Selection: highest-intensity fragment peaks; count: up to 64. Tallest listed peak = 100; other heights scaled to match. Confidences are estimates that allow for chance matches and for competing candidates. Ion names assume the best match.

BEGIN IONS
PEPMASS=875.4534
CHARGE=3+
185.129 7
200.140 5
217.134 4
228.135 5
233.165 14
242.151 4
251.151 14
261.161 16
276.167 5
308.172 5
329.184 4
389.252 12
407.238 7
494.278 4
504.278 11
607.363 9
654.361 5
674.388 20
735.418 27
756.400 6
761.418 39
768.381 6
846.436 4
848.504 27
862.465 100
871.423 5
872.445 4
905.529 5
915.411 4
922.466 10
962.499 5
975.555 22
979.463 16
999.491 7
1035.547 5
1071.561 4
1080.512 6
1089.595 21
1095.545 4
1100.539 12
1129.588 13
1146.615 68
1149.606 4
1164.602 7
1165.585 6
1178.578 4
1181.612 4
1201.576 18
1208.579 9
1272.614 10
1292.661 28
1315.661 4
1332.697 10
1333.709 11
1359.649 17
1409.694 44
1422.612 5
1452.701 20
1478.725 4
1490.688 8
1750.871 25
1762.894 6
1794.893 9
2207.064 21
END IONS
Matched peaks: 276.167: y2 | 389.252: y3 | 504.278: y4 | 674.388: y6 | 761.418: y7 | 862.465: y8 | 975.555: y9 | 1089.595: y10 | 1146.615: y11 | 1332.697: y12 | 251.151: b2 | 308.172: b3 | 407.238: b4 | 494.278: b5 | 607.363: b6 | 735.418: b7 | 848.504: b8 | 905.529: b9 | 1164.602: b12 | 1292.661: b13 | 1478.725: b14 | 768.381: b15++ | 1762.894: b17 | 329.184: y6-NH3++ | 1129.588: y11-NH3 | 1315.661: y12-NH3 | 200.140: internal NI-CO | 228.135: internal NI | 242.151: internal LQ | 1333.709: y12 M+1
Interpretation: LHGVSLQIGGSDQWGNITSGIDLTR (prob. 99%)
Modified residues: none
Chemical formula: C113H182N34O38
Error: +1.1 ppm
Matched intensity: 60%
Cleavages seen: 19 of 24
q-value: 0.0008
From protein: Tyrosine--tRNA ligase (tyrS, A0AB37VG51)
Position in protein: 189-213
Measured neutral mass: 2623.338 Da
Order taken from the database: L1-H2, G10-D12, G20-I21, T24-R25

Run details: The sample was obtained from Enterobacter cloacae. Conditions of this sample: strain: ATCC 23355; material: cell lysate; extract: streptavidin enrichment of click-labelled proteins. Peptides were produced with trypsin as the protease. Data were collected on Q Exactive Plus. The software merged each recognised isotope cluster into one peak at charge 1.